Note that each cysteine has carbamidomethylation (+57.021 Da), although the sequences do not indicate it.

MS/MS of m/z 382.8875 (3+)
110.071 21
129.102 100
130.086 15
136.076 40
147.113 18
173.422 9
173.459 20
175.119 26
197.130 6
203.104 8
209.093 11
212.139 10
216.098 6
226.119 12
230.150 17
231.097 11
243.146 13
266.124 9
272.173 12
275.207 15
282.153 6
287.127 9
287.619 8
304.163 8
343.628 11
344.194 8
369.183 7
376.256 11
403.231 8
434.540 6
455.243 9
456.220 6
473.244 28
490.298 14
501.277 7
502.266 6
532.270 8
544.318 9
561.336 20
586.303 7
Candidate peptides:
- NKTEIANTKK | 0.99
Modifications: none
Molecular formula: C48H87N15O17
Calculated monoisotopic mass: 1145.6404 Da
Mass error: +0.2 ppm
Intensity explained: 39%
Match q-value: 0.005
Protein's organism: Fusobacterium nucleatum
Precursor neutral mass: 1145.641 Da
Peak annotations: y1 147.113 | y2 275.207 | y3 376.256 | y4 490.298 | y5 561.336 | b2 243.146 | b3 344.194 | y1-H2O 129.102 | y1-NH3 130.086 | b2-NH3 226.119

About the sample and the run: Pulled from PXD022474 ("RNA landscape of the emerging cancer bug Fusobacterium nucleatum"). In terms of species, the sample is from Fusobacterium nucleatum subsp. nucleatum ATCC 23726. Conditions of this sample: strain: ATCC 23726. The digestion used trypsin. Acquisition details: instrument Orbitrap Fusion, fragmentation HCD.